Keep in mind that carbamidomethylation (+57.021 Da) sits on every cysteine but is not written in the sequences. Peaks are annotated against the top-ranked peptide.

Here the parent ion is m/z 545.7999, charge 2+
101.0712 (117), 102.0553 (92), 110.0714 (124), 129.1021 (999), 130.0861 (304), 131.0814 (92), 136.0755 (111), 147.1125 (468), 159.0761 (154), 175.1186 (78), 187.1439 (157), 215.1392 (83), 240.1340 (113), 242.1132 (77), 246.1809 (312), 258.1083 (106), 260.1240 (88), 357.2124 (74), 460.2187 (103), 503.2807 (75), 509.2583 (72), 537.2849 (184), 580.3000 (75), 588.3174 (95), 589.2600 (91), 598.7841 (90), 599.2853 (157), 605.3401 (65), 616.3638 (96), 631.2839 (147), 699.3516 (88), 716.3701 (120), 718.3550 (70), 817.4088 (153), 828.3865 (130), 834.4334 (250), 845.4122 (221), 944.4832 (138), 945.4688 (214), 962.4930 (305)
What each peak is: 147.11 y1 +K; 246.18 y2 +V; 503.28 y4 +QE; 616.36 y5 +L; 834.43 y6 +W(diox); 962.49 y7 +Q; 588.32 b4; 716.37 b5 +Q; 845.41 b6 +E; 944.48 b7 +V; 129.10 y1-H2O; 130.09 y1-NH3; 357.21 y3-H2O; 817.41 y6-NH3; 945.47 y7-NH3; 240.13 b2-NH3; 699.35 b5-NH3; 828.39 b6-NH3; 537.28 precursor-NH3²⁺; 258.11 QE internal; 460.22 QW(diox)L internal; 589.26 W(diox)LQE internal; 101.07 imm(Q); 102.06 imm(E)
Best candidate: KQW(diox)LQEVK, probability 90%
Modifications: dioxidation on W3
Calculated mass: 1089.5819 Da
Intensity explained: 75%
Bonds covered: 7 of 7
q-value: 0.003
Precursor neutral mass: 1089.585 Da
Order not fixed by the main ion series: none

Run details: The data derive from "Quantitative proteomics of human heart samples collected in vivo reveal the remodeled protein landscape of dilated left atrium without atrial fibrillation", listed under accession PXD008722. Sample species: Homo sapiens. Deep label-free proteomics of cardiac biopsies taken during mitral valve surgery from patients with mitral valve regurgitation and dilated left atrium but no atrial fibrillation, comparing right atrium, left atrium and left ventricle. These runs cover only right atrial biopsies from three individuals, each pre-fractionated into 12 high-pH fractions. Proteolysis: trypsin. Spectra were recorded on Q Exactive using HCD fragmentation.